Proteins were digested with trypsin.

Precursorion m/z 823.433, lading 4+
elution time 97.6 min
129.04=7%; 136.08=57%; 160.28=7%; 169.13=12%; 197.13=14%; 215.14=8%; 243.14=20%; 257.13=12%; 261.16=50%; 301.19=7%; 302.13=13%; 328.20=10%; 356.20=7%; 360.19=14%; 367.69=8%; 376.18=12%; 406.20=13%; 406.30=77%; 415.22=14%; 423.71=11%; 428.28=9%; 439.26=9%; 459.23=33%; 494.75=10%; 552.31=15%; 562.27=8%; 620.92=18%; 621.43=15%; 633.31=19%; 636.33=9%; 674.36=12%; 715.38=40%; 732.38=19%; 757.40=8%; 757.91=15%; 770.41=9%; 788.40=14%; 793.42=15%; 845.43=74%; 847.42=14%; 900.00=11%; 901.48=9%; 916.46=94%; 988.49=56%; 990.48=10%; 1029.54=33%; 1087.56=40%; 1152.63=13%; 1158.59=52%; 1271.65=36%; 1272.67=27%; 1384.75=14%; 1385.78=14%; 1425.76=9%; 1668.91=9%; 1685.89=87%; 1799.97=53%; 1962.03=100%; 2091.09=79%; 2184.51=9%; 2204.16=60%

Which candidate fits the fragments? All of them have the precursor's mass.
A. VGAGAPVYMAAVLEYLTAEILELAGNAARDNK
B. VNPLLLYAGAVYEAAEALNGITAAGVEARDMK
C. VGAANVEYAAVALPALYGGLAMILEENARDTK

It is A, VGAGAPVYMAAVLEYLTAEILELAGNAARDNK. b and y ions matched: 22 for A, 0 for B and 0 for C.

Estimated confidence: 0.99
Marked peaks:
* 136.08 = Y immonium
* 169.13 = int(PV-CO)
* 197.13 = int(PV)
* 215.14 = int(LT)
* 243.14 = int(LE)
* 257.13 = int(NAA)
* 261.16 = y2
* 302.13 = int(TAE)
* 328.20 = a5
* 356.20 = b5
* 360.19 = int(PVY)
* 376.18 = y3
* 406.20 = int(LEY)
* 415.22 = int(LTAE)
* 552.31 = b7
* 562.27 = int(PVYMA)
* 633.31 = int(PVYMAA)
* 636.33 = y12^2
* 674.36 = y6
* 715.38 = b8
* 757.40 = y14^2
* 788.40 = y7
* 845.43 = y8
* 900.00 = y17^2
* 916.46 = y9
* 988.49 = b11
* 1029.54 = y10
* 1087.56 = b12
* 1158.59 = y11
* 1271.65 = y12
* 1384.75 = y13
* 1685.89 = y16
* 1962.03 = y18
* 2091.09 = y19
* 2204.16 = y20